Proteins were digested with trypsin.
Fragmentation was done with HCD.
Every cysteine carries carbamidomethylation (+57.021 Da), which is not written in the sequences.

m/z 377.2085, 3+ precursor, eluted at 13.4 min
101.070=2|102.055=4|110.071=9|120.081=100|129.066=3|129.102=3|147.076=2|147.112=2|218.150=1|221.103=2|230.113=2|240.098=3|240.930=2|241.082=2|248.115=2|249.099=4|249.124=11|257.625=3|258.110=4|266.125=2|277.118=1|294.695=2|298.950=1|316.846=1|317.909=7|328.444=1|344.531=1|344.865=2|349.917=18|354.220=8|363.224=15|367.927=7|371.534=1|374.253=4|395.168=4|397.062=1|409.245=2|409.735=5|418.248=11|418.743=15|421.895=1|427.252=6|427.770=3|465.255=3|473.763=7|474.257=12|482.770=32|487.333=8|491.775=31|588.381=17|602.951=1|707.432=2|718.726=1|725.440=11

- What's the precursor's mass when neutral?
  The neutral mass is 1128.604 Da, from (m/z − 1.00728) × 3.

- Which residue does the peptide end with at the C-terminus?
  K = lysine.

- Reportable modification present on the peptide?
  No, nothing to report.

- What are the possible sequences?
  FEQHTIRAK 99%

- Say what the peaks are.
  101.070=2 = imm Q|102.055=4 = imm E|110.071=9 = imm H|120.081=100 = imm F|129.066=3 = unassigned|129.102=3 = y1-18|147.076=2 = unassigned|147.112=2 = y1|218.150=1 = y2|221.103=2 = unassigned|230.113=2 = internal-EQ-28|240.098=3 = internal-EQ-18|240.930=2 = unassigned|241.082=2 = unassigned|248.115=2 = unassigned|249.099=4 = unassigned|249.124=11 = a2|257.625=3 = unassigned|258.110=4 = internal-EQ|266.125=2 = internal-QH|277.118=1 = b2|294.695=2 = y5(2+)|298.950=1 = unassigned|316.846=1 = unassigned|317.909=7 = unassigned|328.444=1 = unassigned|344.531=1 = unassigned|344.865=2 = unassigned|349.917=18 = unassigned|354.220=8 = y6-18(2+)|363.224=15 = y6(2+)|367.927=7 = unassigned|371.534=1 = p-17(3+)|374.253=4 = y3|395.168=4 = internal-EQH|397.062=1 = unassigned|409.245=2 = unassigned|409.735=5 = unassigned|418.248=11 = y7-18(2+)|418.743=15 = y7-17(2+)|421.895=1 = unassigned|427.252=6 = y7(2+)|427.770=3 = unassigned|465.255=3 = unassigned|473.763=7 = unassigned|474.257=12 = unassigned|482.770=32 = y8-18(2+)|487.333=8 = y4|491.775=31 = y8(2+)|588.381=17 = y5|602.951=1 = unassigned|707.432=2 = y6-18|718.726=1 = unassigned|725.440=11 = y6

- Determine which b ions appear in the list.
  b2.

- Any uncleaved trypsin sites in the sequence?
  Total missed: 1 (after R7).

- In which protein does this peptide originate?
  Mitofusin-1 (MFN1, Q8IWA4), residues 337 to 345.